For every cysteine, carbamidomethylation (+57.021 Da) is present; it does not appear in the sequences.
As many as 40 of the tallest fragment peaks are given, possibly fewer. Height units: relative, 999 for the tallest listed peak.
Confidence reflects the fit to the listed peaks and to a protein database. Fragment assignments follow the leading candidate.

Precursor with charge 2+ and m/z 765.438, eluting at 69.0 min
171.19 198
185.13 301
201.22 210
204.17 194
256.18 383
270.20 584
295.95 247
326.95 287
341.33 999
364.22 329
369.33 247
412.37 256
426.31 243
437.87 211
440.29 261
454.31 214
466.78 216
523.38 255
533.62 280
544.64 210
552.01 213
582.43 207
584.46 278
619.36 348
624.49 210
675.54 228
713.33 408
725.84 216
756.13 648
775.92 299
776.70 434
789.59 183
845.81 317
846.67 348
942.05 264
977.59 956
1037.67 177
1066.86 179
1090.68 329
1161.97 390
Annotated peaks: 533.62: y5; 675.54: y7; 789.59: y8; 977.59: y10; 1090.68: y11; 1161.97: y12; 270.20: b3; 369.33: b4; 440.29: b5; 341.33: a4; 412.37: a5; 756.13: parent-H2O^2+
Peptide: VGLVAITSNAASTLGR (high, 90%)
Backbone bonds with an ion: 7 of 15
Measured neutral mass: 1528.861 Da
Stretches of unproven order: V1-L3, T7-S8, S12-R16

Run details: The sample is from Methylorubrum extorquens PA1. The sample: strain: PA1; material: bacterial cells. The proteins underwent trypsin digestion. Spectra were recorded on Orbitrap Fusion using HCD fragmentation. Fragments were measured at unit resolution, so match them within 0.5 m/z.